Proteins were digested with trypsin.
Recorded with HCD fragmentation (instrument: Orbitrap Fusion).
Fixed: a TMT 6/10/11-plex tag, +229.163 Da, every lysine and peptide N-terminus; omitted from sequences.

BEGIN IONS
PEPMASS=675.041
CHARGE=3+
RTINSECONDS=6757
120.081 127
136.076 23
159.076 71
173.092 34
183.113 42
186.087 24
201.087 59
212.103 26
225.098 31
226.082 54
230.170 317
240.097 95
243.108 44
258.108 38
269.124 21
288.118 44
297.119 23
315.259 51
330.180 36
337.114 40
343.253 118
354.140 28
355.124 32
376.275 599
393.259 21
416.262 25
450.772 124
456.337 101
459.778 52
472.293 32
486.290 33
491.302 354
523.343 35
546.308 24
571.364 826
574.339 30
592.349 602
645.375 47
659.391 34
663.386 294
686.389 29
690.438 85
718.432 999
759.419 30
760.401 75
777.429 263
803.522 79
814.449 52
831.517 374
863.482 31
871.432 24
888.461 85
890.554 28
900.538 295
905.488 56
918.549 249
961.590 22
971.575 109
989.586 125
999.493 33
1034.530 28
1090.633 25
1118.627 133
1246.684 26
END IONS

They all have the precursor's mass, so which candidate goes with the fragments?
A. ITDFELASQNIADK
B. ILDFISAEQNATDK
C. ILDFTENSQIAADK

B. b and y ions matched: 3 for A, 16 for B and 6 for C.

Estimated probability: 99%
Ion assignments:
mz,ion
120.081,F immonium
159.076,SA internal
173.092,AT internal
186.087,NA internal
201.087,AE internal
230.170,whole tag
240.097,EQ-H2O internal
243.108,QN internal
258.108,EQ internal
288.118,SAE internal
315.259,a1
343.253,b1
376.275,y1
456.337,b2
491.302,y2
571.364,b3
574.339,y3-H2O
592.349,y3
645.375,y4-H2O
663.386,y4
690.438,a4
718.432,b4
759.419,y5-H2O
760.401,y5-NH3
777.429,y5
803.522,a5
831.517,b5
888.461,y6-NH3
890.554,a6
900.538,b6-H2O
905.488,y6
918.549,b6
961.590,a7
971.575,b7-H2O
989.586,b7
1034.530,y7
1090.633,a8
1118.627,b8
1246.684,b9